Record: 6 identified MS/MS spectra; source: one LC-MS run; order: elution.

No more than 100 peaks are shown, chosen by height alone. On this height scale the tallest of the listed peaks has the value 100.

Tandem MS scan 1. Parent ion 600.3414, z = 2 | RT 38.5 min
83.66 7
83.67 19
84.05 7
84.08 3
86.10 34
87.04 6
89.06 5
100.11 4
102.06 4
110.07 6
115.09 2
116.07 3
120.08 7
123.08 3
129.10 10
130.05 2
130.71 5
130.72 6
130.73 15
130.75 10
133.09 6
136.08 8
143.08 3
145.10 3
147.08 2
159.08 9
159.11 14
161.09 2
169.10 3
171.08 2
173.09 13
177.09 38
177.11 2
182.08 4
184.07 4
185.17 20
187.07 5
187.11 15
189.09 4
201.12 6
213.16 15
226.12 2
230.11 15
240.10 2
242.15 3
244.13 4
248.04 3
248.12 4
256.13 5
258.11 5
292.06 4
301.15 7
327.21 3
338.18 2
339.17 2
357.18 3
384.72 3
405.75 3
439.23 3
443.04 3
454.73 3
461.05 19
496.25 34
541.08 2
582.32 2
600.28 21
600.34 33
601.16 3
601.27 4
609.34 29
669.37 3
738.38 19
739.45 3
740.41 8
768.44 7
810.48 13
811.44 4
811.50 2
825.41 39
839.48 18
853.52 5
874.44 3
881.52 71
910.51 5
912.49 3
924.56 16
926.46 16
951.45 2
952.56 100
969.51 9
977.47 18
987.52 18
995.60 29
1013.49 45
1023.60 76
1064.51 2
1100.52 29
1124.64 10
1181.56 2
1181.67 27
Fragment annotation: 177.09 y(2) | 248.12 y(3) | 874.44 y(10) | 987.52 y(11) | 213.16 b(2) | 739.45 b(7) | 810.48 b(8) | 405.75 b(8) 2+ | 881.52 b(9) | 952.56 b(10) | 1023.60 b(11) | 1124.64 b(12) | 159.08 y(2)-H2O | 230.11 y(3)-H2O | 301.15 y(4)-H2O | 969.51 y(11)-H2O | 185.17 a(2) | 853.52 a(9) | 924.56 a(10) | 995.60 a(11) | 600.34 parent 2+ | 115.09 int AA-CO | 143.08 int AA | 145.10 int AT-CO | 173.09 int AT | 226.12 int AAT-H2O | 244.13 int AAT | 84.05 imm(E-H2O) | 86.10 imm(L/I) | 102.06 imm(E)
Possible peptides:
1. IVIERGAAAAATG (confidence 99%)
Taxon: Homo sapiens

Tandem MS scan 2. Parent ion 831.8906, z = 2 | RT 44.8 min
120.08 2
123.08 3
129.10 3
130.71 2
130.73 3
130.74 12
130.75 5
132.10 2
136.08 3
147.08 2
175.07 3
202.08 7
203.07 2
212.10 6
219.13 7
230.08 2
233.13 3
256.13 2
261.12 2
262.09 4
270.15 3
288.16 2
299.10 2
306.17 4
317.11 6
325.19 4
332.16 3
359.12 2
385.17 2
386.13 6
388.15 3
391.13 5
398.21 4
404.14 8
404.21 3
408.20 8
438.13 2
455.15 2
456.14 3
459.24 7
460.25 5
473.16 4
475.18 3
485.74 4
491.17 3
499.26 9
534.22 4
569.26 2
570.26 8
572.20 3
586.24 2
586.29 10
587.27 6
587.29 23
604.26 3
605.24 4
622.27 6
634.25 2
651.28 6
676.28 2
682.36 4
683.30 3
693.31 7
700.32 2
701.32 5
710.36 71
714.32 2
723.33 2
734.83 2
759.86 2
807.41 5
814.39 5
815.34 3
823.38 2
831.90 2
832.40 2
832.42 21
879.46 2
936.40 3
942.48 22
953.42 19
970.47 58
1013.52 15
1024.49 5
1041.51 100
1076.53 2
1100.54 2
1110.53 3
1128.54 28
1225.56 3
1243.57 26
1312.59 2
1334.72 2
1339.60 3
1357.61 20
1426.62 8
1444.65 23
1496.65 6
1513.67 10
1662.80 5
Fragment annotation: 132.10 y(1) | 219.13 y(2) | 306.17 y(3) | 622.27 y(6) | 693.31 y(7) | 953.42 y(9) | 759.86 y(14) 2+ | 398.21 b(4) | 499.26 b(5) | 710.36 b(7) | 807.41 b(8) | 404.21 b(8) 2+ | 970.47 b(9) | 485.74 b(9) 2+ | 1041.51 b(10) | 1128.54 b(11) | 1243.57 b(12) | 1357.61 b(13) | 1444.65 b(14) | 288.16 y(3)-H2O | 604.26 y(6)-H2O | 605.24 y(6)-NH3 | 676.28 y(7)-NH3 | 936.40 y(9)-NH3 | 1024.49 b(10)-NH3 | 1110.53 b(11)-H2O | 1225.56 b(12)-H2O | 1339.60 b(13)-H2O | 1426.62 b(14)-H2O | 714.32 b(14)-NH3 2+ | 1513.67 b(15)-H2O | 682.36 a(7) | 942.48 a(9) | 1013.52 a(10) | 823.38 parent-NH3 2+ | 831.90 parent 2+ | 147.08 int SS-CO | 175.07 int SS | 202.08 int NS | 203.07 int SD | 212.10 int PN | 230.08 int DN | 233.13 int PY-CO | 261.12 int PY | 299.10 int SDN-H2O | 317.11 int SDN | 332.16 int PYA | 388.15 int ASDN | 404.14 int SDNS | 534.22 int PYASD | 136.08 imm(Y) | 832.40 parent 2+ isotope
Possible peptides:
1. SGPRTPNPYASDNSSL (confidence 99%)
Taxon: Homo sapiens

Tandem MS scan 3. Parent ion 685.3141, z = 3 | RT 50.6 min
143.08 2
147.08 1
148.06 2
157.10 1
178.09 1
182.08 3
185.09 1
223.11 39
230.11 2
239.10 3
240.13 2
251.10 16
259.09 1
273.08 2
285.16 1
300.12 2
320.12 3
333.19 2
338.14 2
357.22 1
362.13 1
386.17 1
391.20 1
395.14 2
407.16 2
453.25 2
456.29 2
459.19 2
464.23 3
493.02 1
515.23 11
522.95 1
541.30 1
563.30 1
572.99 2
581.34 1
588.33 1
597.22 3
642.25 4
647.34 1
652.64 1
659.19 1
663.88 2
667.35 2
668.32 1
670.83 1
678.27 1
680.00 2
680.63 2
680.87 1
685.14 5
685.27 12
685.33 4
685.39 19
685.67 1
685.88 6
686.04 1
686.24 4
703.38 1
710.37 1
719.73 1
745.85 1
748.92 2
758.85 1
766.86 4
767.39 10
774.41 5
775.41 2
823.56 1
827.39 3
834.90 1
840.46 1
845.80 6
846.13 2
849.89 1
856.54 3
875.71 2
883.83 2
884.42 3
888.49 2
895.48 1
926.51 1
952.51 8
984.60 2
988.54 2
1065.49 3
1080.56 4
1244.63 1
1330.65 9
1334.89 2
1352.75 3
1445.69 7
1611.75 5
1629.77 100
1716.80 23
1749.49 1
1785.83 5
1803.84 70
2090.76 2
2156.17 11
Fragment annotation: 333.19 y(3) | 464.23 y(4) | 563.30 y(5) | 710.37 y(6) | 767.39 y(7) | 895.48 y(8) | 952.51 y(9) | 1080.56 y(10) | 1330.65 y(12) | 1445.69 y(13) | 766.86 y(14) 2+ | 1629.77 y(15) | 1716.80 y(16) | 1803.84 y(17) | 251.10 b(2) | 338.14 b(3) | 1611.75 y(15)-H2O | 1785.83 y(17)-H2O | 320.12 b(3)-H2O | 407.16 b(4)-H2O | 223.11 a(2) | 157.10 int SP-CO | 185.09 int SP | 300.12 int PSD | 678.27 int PSDSYQ
Possible peptides:
1. SYSSPSDSYQGKGFVMSRA (confidence 99%)
Taxon: Homo sapiens

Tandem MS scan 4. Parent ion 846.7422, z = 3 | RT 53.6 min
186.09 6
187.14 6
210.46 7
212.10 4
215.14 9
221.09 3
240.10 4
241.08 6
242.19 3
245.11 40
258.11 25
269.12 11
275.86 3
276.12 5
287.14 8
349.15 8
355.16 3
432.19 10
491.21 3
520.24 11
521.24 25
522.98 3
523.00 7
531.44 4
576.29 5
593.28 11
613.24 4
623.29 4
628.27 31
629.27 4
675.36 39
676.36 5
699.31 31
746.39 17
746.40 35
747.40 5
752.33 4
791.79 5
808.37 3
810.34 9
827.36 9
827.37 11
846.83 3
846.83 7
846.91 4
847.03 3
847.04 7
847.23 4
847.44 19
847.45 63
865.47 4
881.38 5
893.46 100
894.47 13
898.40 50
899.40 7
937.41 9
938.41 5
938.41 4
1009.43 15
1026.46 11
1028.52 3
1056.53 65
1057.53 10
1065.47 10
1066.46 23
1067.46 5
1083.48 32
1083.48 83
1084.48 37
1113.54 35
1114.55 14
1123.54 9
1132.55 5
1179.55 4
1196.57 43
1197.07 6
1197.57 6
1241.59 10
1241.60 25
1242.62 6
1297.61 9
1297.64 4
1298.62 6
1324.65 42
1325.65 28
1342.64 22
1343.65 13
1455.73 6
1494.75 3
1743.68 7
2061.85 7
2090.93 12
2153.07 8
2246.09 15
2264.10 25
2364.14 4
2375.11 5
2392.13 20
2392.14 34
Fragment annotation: 276.12 y(2) | 491.21 y(4) | 628.27 y(5) | 699.31 y(6) | 827.36 y(7) | 898.40 y(8) | 1026.46 y(9) | 1083.48 y(10) | 1196.57 y(11) | 1297.61 y(12) | 576.29 b(4) | 675.36 b(5) | 746.40 b(6) | 893.46 b(7) | 1056.53 b(8) | 1113.54 b(9) | 1241.60 b(10) | 1342.64 b(11) | 1455.73 b(12) | 2392.14 b(21) | 258.11 y(2)-H2O | 810.34 y(7)-NH3 | 881.38 y(8)-NH3 | 1009.43 y(9)-NH3 | 1065.47 y(10)-H2O | 1066.46 y(10)-NH3 | 1179.55 y(11)-NH3 | 1324.65 b(11)-H2O | 1494.75 b(13)-H2O | 2246.09 b(20)-NH3 | 1123.54 b(20)-NH3 2+ | 865.47 a(7) | 2364.14 a(21) | 186.09 int GQ | 187.14 int TL-CO | 215.14 int TL | 221.09 int YG | 269.12 int GQT-H2O | 287.14 int GQT | 349.15 int YGQ | 629.27 y(5) isotope | 676.36 b(5) isotope | 747.40 b(6) isotope | 894.47 b(7) isotope | 899.40 y(8) isotope | 1057.53 b(8) isotope | 1067.46 y(10)-NH3 isotope | 1084.48 y(10) isotope | 1114.55 b(9) isotope | 1197.57 y(11) isotope | 1298.62 y(12) isotope | 1325.65 b(11)-H2O isotope | 1343.65 b(11) isotope
Possible peptides:
1. YRQQVAFYGQTLGQAQAHSQEQ (confidence 99%)
Taxon: Homo sapiens

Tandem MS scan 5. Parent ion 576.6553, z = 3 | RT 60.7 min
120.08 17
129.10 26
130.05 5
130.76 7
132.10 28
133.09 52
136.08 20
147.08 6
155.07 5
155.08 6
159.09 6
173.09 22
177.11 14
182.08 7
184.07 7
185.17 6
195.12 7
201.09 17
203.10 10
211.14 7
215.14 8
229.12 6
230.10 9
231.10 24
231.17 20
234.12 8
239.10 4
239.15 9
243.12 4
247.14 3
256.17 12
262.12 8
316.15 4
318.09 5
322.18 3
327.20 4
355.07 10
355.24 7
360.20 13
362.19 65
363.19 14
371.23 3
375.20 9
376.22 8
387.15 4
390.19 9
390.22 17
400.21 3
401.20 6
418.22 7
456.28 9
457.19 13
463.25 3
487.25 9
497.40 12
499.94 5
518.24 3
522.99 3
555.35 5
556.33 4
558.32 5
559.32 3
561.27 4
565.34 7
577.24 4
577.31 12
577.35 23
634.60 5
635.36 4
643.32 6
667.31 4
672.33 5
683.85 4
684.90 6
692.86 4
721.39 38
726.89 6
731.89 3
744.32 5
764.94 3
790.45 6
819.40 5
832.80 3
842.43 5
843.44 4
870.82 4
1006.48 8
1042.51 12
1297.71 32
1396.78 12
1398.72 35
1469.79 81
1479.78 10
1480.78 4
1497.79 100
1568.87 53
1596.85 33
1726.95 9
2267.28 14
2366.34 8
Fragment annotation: 132.10 y(1) | 231.17 y(2) | 201.09 b(2) | 387.15 b(4) | 744.32 b(7) | 1042.51 b(10) | 643.32 b(12) 2+ | 1398.72 b(13) | 1497.79 b(14) | 1596.85 b(15) | 1479.78 b(14)-H2O | 173.09 a(2) | 1469.79 a(14) | 1568.87 a(15) | 456.28 int VKDL | 1480.78 b(14)-H2O isotope
Possible peptides:
1. AEADKNDKAVKDLVVL (confidence 99%)

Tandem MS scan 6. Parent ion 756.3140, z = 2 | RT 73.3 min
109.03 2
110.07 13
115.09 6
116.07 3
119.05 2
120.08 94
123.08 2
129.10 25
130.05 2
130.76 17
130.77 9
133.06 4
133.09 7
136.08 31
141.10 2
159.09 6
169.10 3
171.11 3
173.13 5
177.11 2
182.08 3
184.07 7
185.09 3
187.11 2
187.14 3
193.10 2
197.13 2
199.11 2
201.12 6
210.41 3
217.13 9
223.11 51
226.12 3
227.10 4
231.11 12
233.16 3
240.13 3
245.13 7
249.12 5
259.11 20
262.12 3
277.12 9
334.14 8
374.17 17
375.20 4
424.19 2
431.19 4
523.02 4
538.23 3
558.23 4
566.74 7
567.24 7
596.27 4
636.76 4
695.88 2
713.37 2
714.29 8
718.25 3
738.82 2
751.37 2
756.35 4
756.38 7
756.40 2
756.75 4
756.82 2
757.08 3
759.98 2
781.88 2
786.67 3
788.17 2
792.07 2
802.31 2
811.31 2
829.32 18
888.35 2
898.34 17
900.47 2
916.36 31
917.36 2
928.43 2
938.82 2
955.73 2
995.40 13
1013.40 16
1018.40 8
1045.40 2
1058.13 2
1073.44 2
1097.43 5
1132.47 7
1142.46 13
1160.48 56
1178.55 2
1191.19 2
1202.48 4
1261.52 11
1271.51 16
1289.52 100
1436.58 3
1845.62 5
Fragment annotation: 223.11 y(2) | 596.27 y(5) | 714.29 b(9) | 829.32 b(10) | 916.36 b(11) | 1013.40 b(12) | 1160.48 b(13) | 1289.52 b(14) | 1436.58 b(15) | 334.14 y(3)-H2O | 811.31 b(10)-H2O | 898.34 b(11)-H2O | 995.40 b(12)-H2O | 1142.46 b(13)-H2O | 1271.51 b(14)-H2O | 888.35 a(11) | 1132.47 a(13) | 1261.52 a(14) | 185.09 int SP | 217.13 int PF-CO | 245.13 int PF | 249.12 int FE-CO | 259.11 int FE-H2O | 277.12 int FE | 374.17 int PFE | 424.19 int FEF | 110.07 imm(H) | 120.08 imm(F) | 917.36 b(11) isotope
Possible peptides:
1. GGGGGGSHFDSPFEFG (confidence 99%)
Taxon: Homo sapiens

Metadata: Biological source: Homo sapiens. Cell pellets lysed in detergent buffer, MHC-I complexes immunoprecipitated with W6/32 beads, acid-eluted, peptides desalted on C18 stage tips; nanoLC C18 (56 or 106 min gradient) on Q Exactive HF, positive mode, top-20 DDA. Protease: none. Instrument used: Q Exactive HF.